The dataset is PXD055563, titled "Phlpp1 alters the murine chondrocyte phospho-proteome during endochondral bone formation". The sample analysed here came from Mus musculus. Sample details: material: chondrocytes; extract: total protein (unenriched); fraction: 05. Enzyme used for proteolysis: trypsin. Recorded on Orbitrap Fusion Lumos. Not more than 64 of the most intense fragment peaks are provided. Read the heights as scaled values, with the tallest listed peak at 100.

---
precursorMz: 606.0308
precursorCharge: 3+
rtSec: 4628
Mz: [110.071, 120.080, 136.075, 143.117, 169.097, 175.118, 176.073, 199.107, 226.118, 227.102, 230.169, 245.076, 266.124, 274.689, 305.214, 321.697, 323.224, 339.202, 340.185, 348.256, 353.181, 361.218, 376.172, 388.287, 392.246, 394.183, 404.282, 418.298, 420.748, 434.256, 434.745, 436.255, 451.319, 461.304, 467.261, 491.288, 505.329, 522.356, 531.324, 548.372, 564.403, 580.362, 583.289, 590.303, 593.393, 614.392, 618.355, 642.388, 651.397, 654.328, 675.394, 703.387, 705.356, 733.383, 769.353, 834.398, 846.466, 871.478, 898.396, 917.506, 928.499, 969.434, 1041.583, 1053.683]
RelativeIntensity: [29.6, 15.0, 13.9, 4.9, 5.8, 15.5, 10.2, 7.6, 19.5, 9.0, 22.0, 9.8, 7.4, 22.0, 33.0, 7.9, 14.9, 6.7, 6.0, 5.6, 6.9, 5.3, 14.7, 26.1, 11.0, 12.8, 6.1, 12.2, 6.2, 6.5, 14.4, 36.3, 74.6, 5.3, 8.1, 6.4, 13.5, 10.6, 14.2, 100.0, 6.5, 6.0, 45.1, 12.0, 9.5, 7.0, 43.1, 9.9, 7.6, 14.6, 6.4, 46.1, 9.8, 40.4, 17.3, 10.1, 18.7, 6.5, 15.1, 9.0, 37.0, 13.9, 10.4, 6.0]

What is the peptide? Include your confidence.
HQQPVLPAGLQVPK[+304.2071]
Reliability: 99%
Other candidates: -

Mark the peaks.
110.071	imm H
226.118	internal PAG
266.124	b2
274.689	y2^2
305.214	tag ion
339.202	internal LPAG
376.172	b3-18
394.183	b3
451.319	y1
467.261	internal PAGLQ
548.372	y2
590.303	b5
675.394	a6
703.387	b6
871.478	b8
928.499	b9
1041.583	b10

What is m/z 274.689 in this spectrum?
Peak m/z 274.689 -> y2^2: the last 2 residues (PK), charge 2+.